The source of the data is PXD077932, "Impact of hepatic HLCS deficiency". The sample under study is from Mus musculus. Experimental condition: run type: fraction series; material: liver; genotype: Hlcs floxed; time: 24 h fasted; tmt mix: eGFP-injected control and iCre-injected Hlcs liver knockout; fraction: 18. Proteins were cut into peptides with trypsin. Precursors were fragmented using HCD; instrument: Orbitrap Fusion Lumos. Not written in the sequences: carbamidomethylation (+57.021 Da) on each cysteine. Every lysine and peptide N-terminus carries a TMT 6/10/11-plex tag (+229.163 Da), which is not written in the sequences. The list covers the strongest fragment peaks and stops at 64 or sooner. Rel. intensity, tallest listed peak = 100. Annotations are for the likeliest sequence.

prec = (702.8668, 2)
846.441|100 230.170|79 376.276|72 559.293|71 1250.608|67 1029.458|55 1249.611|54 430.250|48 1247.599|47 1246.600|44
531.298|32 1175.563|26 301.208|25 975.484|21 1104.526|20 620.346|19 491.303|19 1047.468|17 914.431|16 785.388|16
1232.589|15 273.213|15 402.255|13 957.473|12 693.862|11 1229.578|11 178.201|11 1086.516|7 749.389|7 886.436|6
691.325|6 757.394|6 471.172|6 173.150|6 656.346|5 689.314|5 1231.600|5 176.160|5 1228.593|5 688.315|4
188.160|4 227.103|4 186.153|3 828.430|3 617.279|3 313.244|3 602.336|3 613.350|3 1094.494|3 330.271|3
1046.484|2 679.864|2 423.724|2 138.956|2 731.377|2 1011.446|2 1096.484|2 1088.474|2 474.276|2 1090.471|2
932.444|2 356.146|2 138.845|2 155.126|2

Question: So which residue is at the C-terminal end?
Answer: Residue: lysine (K).

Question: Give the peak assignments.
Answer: 376.276 y1 +K, 491.303 y2 +D, 620.346 y3 +E, 749.389 y4 +E, 846.441 y5 +P, 423.724 y5^2+, 975.484 y6 +E, 1104.526 y7 +E, 301.208 b1 +A, 430.250 b2 +E, 559.293 b3 +E, 656.346 b4 +P, 785.388 b5 +E, 914.431 b6 +E, 1029.458 b7 +D, 474.276 y2-NH3, 602.336 y3-H2O, 731.377 y4-H2O, 828.430 y5-H2O, 957.473 y6-H2O, 1086.516 y7-H2O, 1011.446 b7-H2O, 273.213 a1, 402.255 a2, 531.298 a3, 757.394 a5, 886.436 a6, 693.862 prec-H2O^2+, 227.103 int EP, 356.146 int EEP, 471.172 int PEED, 230.170 tag ion

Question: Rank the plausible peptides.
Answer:
#1 AEEPEEDK	0.99

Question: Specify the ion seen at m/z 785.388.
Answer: The signal at m/z 785.388 corresponds to b5, namely the first 5 residues (AEEPE), charge 1+.

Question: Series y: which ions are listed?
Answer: y1, y2, y3, y4, y5, y6 and y7.

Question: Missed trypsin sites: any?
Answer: Missed sites: 0.